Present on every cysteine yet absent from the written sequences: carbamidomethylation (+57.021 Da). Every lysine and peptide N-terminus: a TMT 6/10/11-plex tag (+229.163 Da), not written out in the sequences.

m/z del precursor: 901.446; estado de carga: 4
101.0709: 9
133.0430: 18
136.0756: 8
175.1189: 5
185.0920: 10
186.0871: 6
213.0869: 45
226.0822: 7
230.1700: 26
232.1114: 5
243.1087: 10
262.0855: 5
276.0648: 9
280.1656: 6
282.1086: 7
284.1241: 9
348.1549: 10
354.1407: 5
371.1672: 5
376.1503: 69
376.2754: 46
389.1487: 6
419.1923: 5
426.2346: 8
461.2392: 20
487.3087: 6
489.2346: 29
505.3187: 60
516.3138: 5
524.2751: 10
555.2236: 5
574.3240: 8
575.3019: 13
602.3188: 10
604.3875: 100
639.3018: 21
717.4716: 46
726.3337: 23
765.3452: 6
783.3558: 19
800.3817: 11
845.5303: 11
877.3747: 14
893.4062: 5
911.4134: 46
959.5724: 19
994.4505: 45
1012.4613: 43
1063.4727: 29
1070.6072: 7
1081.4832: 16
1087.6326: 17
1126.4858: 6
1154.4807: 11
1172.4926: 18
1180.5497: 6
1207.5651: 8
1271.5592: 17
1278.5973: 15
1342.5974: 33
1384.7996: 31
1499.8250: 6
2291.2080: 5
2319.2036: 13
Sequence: FM(ox)N(deam)SGQTCVAPDYILCDPSIQNQIVEK (confidence 0.99)
Explained intensity: 84%
Stretches of unproven order: F1-M2, P11-C16, P18-I20
Matched peaks: 101.0709 is imm. Q, 133.0430 is imm. C(cam), 136.0756 is imm. Y, 185.0920 is internal-PS, 186.0871 is internal-GQ, 213.0869 is internal-PD, 230.1700 is cleaved tag, 243.1087 is internal-QN, 262.0855 is internal-TC, 276.0648 is internal-CD, 284.1241 is internal-APD, 371.1672 is internal-QNQ, 376.1503 is internal-PDY, 376.2754 is y1+, 389.1487 is internal-LCD, 426.2346 is internal-PSIQ, 487.3087 is y2-H2O+, 489.2346 is internal-PDYI, 505.3187 is y2+, 524.2751 is b2+, 575.3019 is b3-CH4SO+, 602.3188 is internal-PDYIL, 604.3875 is y3+, 639.3018 is b3+, 717.4716 is y4+, 726.3337 is b4+, 765.3452 is b5-H2O+, 783.3558 is b5+, 845.5303 is y5+, 893.4062 is b6-H2O+, 911.4134 is b6+, 959.5724 is y6+, 994.4505 is b7-H2O+, 1012.4613 is b7+, 1070.6072 is y7-NH3+, 1087.6326 is y7+, 1154.4807 is b8-H2O+, 1172.4926 is b8+, 1207.5651 is b9-CH4SO+, 1271.5592 is b9+, 1278.5973 is b10-CH4SO+, 1342.5974 is b10+, 1384.7996 is y10+, 1499.8250 is y11+

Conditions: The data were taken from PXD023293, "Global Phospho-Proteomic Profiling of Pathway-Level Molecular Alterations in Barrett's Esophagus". The analysed material came from Homo sapiens. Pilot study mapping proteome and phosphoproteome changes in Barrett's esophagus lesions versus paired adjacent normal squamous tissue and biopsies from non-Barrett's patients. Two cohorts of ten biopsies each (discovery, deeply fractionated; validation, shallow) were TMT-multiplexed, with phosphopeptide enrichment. Sample conditions: material: esophageal biopsy; multiplexed: Barrett's esophagus, paired adjacent normal and non-Barrett's control biopsies. The protein sample was treated with trypsin for digestion. Instrument | Q Exactive HF-X. Note that fragments of known charge are reported as if singly charged.